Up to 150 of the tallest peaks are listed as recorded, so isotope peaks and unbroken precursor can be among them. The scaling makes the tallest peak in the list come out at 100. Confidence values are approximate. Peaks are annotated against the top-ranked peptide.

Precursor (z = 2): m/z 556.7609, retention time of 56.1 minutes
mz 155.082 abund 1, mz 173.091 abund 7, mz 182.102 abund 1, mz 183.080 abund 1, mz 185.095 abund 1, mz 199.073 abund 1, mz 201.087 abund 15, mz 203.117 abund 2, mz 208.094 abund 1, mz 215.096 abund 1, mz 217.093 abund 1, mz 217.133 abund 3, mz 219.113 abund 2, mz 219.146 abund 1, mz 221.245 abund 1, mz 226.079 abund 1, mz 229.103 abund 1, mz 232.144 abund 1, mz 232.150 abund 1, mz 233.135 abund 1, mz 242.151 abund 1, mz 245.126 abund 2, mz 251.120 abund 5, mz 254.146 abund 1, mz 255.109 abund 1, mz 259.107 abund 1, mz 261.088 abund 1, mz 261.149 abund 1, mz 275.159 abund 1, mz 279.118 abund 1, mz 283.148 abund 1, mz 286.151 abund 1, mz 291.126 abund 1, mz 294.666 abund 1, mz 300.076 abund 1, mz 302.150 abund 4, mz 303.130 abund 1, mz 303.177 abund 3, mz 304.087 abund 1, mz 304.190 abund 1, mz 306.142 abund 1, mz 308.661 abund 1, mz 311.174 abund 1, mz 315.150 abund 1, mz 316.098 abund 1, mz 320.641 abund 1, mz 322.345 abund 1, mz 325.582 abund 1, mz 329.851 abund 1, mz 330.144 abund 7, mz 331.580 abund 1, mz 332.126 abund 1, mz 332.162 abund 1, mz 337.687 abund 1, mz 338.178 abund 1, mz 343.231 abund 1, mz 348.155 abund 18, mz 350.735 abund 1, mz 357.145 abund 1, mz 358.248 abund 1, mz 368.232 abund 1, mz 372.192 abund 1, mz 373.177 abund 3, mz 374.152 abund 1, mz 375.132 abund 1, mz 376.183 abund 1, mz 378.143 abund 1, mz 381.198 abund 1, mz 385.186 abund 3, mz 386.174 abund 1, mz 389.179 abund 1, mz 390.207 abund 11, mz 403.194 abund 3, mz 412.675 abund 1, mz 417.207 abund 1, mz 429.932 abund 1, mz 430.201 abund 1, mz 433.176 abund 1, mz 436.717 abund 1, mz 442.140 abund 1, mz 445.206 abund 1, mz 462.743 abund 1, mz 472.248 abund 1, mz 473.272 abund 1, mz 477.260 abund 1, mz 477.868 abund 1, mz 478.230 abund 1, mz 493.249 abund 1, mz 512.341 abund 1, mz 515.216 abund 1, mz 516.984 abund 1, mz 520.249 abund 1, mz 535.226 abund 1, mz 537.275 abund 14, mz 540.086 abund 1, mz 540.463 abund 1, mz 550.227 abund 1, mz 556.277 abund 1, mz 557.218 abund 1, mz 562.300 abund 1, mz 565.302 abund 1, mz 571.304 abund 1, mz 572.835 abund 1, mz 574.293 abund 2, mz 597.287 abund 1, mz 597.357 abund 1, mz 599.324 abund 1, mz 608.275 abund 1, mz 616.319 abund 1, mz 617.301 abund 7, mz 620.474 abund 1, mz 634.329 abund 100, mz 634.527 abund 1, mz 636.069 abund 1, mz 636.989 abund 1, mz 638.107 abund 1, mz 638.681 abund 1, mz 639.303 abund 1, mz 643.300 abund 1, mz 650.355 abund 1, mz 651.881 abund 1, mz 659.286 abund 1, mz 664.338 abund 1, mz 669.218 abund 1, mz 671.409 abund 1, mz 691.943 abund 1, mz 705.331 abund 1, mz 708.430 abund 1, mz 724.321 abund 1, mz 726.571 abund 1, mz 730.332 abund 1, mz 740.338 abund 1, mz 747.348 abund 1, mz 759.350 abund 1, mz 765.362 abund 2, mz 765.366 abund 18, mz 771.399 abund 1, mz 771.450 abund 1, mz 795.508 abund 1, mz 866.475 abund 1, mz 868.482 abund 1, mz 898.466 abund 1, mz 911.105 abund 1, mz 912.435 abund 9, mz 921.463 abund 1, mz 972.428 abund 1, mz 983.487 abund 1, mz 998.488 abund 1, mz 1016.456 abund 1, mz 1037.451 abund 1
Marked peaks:
232.144: y2
303.177: y3
390.207: y4
537.275: y5
634.329: y6
765.366: y7
912.435: y8
983.487: y9
201.087: b2
348.155: b3
286.151: y3-NH3
372.192: y4-H2O
373.177: y4-NH3
520.249: y5-NH3
616.319: y6-H2O
617.301: y6-NH3
308.661: y6-H2O^2
747.348: y7-H2O
330.144: b3-H2O
173.091: a2
217.133: internal-PF-CO
219.113: internal-AF
245.126: internal-PF
251.120: internal-FM-CO
279.118: internal-FM
306.142: internal-FSA
332.162: internal-PFS
403.194: internal-PFSA
First choice: EAFMPFSAGR - high
PTMs: none
Calculated mass: 1111.5121 Da
Backbone bonds with an ion: 8 of 9
Precursor neutral mass: 1111.507 Da
Cleavage: one end was not made by the enzyme
Order taken from the database: G9-R10

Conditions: Sample origin: Rattus norvegicus. Sample details: strain: Sprague-Dawley; material: liver tissue. Digestion enzyme: trypsin. Instrument: impact II.